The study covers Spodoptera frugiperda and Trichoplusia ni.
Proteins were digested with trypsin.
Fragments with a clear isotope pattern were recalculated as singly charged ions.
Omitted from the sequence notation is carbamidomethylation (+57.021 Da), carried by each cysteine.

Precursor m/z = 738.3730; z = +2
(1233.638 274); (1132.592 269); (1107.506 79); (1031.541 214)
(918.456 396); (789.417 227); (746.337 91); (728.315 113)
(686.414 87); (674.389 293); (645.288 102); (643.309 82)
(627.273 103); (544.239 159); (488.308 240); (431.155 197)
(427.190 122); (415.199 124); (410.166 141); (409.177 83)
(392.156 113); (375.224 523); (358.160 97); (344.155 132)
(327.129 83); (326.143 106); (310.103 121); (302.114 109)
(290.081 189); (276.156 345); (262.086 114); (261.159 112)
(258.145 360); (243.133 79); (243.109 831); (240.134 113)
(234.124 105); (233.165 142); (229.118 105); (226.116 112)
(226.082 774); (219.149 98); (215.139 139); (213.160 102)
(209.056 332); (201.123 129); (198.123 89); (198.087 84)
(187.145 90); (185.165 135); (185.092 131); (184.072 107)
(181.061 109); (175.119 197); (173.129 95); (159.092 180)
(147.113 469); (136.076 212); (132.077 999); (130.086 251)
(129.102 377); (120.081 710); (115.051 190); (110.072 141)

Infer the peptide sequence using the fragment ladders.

With a charge of 2+, the precursor at m/z 738.3730 amounts to 1474.731 Da as a neutral molecule.

y ladder, starting at 19.018 for water plus a proton, read from the C-terminus:
y1 147.113: +128.095 = K
y2 276.156: +129.043 = E
y3 375.224: +99.068 = V
y4 488.308: +113.084 = L/I
y5 674.389: +186.081 = W
y6 789.417: +115.028 = D
y7 918.456: +129.039 = E
y8 1031.541: +113.085 = L/I
y9 1132.592: +101.051 = T
y10 1233.638: +101.046 = T
Between the last y ion and the whole peptide (MH+): 242.10 = maybe N + Q; order not shown

The b ladder begins at 1.007 (a proton) and is read from the N-terminus:
b2 243.109: +242.102 = maybe N + Q; order not shown
b3 344.155: +101.046 = T

What the steps support is [gap 242.102]TTLEDWLVEK; they leave the rest open. Any L could be I.

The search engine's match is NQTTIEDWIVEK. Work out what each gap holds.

NQ weighs 242.102, for the gap of 242.102.
Its calculated mass is 1474.730 Da, and the precursor gives 1474.731.

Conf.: 0.99
Fragment ions:
243.11,b(2)
226.08,b(2)-NH3
375.22,y(3)
147.11,y(1)
918.46,y(7)
129.10,y(1)-H2O
258.15,y(2)-H2O
276.16,y(2)
674.39,y(5)
1233.64,y(10)
1132.59,y(9)
130.09,y(1)-NH3
488.31,y(4)
789.42,y(6)
1031.54,y(8)
431.16,internal EDW
159.09,imm(W)
544.24,internal IEDW
215.14,internal TI
185.17,internal IV-CO
344.16,b(3)
201.12,internal VE-CO
415.20,internal DWI
427.19,b(4)-H2O
302.11,internal DW
326.14,b(3)-H2O
229.12,internal VE
213.16,internal IV
358.16,internal IED
187.15,internal TI-CO
327.13,b(3)-NH3
243.13,internal IE